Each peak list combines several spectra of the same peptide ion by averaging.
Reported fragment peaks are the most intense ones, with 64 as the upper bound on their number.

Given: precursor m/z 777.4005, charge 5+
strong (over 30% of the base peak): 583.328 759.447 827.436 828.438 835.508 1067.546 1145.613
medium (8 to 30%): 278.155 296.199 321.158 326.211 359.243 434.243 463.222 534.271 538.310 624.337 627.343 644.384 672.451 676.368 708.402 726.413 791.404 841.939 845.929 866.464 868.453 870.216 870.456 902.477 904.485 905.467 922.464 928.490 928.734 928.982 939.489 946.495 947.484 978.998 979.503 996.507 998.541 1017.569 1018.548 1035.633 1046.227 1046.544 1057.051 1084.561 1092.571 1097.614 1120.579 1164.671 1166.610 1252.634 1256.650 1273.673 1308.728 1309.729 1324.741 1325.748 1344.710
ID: TASFLDIYIERDFKAGVLNEQQAQELIDHFIMK - high, 90%
Modifications: none
Calculated monoisotopic mass: 3881.9662 Da
Share of listed intensity explained: 16%
Backbone bonds with an ion: 9 of 32
Protein match: PFL-like enzyme TdcE (tdcE, P42632)
Taxon: Escherichia coli
Order not shown by the fragments: T1-K14, G16-V17, N19-Q22, E25-H29, F30-I31, M32-K33
Annotated peaks: 1145.61: y(9), 1344.71: y(11), 1273.67: y(10), 278.16: y(2), 979.50: y(16) 2+ isotope, 1256.65: y(10)-NH3, 1092.57: y(19) 2+, 538.31: y(4), 922.46: y(15) 2+, 905.47: b(16)-H2O 2+, 1057.05: y(18) 2+, 979.00: y(16) 2+, 841.94: b(14)-NH3 2+

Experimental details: Source species: Escherichia coli. Fragmentation technique: HCD.